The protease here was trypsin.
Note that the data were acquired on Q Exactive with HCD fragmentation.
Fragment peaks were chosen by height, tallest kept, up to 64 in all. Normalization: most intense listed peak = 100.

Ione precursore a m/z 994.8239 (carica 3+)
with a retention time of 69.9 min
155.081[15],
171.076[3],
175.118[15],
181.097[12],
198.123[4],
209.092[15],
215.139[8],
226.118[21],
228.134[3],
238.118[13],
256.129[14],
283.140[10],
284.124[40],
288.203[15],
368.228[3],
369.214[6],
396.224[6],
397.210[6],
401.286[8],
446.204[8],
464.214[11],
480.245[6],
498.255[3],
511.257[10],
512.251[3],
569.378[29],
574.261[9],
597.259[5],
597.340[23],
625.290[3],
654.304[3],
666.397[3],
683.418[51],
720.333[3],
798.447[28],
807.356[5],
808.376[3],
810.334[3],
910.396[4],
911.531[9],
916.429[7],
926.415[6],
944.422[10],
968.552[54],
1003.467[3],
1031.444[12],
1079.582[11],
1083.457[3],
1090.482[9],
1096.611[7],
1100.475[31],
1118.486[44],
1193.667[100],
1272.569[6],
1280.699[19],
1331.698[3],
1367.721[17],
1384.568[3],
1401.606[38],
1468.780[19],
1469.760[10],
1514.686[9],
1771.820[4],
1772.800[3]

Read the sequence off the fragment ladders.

Precursor m/z 994.8239 at 3+ works out to 2981.450 Da neutral mass.

y series read C-terminus first; origin at water plus a proton (19.018):
y1 175.118: +156.100 = R
y2 288.203: +113.085 = L/I
y3 401.286: +113.083 = L/I
y5 569.378: +168.092 = a gap that may be A + P (this step gives no order)
y6 683.418: +114.040 = N
y7 798.447: +115.029 = D
y8 911.531: +113.084 = L/I
y9 968.552: +57.021 = G
y10 1096.611: +128.059 = Q
y11 1193.667: +97.056 = P
y12 1280.699: +87.032 = S
y13 1367.721: +87.022 = S
y14 1468.780: +101.059 = T
Remainder from the last y ion to MH+: 1513.68 = a stretch of undetermined residues

b-ion ladder, read starting at the N-terminus, from a single proton (1.007):
b2 209.092: +208.085 = a gap that may be A + H (this step gives no order)
b ion 464.214: +255.122 = a stretch of undetermined residues
b ion 720.333: +256.119 = a gap consistent with Q + Q
b ion 807.356: +87.023 = S
b ion 944.422: +137.066 = H
b ion 1031.444: +87.022 = S
b ion 1118.486: +87.042 = S
b ion 1272.569: +154.083 = a gap that may be G + P (this step gives no order)
b ion 1401.606: +129.037 = E
b ion 1514.686: +113.080 = L/I

The steps fix [gap 208.085][gap 255.122][gap 256.119]SHSS[gap 154.083]ELTSSPQGLDN[gap 168.092]LLR, where a mass stands for residues that they leave open. Mass does not tell L from I, so L stands for either.

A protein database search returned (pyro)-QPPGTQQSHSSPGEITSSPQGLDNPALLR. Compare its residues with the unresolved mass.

The gap of 208.085 is (pyro)-QP, calculated 208.085.
The gap of 255.122 is PGT, calculated 255.122.
The gap of 256.119 is QQ, calculated 256.117.
The gap of 154.083 is PG, calculated 154.074.
The gap of 168.092 is PA, calculated 168.090.
Total: 2981.448 Da calculated, 2981.450 Da from the precursor.

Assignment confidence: almost certain, 99%
Matched peaks: 1193.667 = y11 | 968.552 = y9 | 683.418 = y6 | 1118.486 = b11 | 284.124 = int PGE | 1401.606 = b14 | 1100.475 = b11-H2O | 569.378 = y5 | 798.447 = y7 | 597.340 = y11²⁺ | 226.118 = int PQ | 1280.699 = y12 | 1468.780 = y14 | 1367.721 = y13 | 155.081 = int PG | 209.092 = b2 | 175.118 = y1 | 288.203 = y2 | 256.129 = int PGT | 238.118 = int PGT-H2O | 1031.444 = b10 | 181.097 = a2 | 1079.582 = y10-NH3 | 464.214 = b5 | 283.140 = int PQG | 944.422 = b9 | 911.531 = y8 | 574.261 = b6-H2O | 1514.686 = b15 | 446.204 = b5-H2O | 215.139 = int IT | 401.286 = y3 | 1096.611 = y10 | 916.429 = a9 | 926.415 = b9-H2O | 397.210 = int PGEI | 396.224 = int PQGL | 1272.569 = b13 | 807.356 = b8 | 198.123 = int PQ-CO | 1384.568 = b14-NH3 | 625.290 = int PQGLDN | 666.397 = y6-NH3 | 808.376 = b16²⁺ | 720.333 = b7 | 498.255 = int PGEIT | 512.251 = int PGTQQ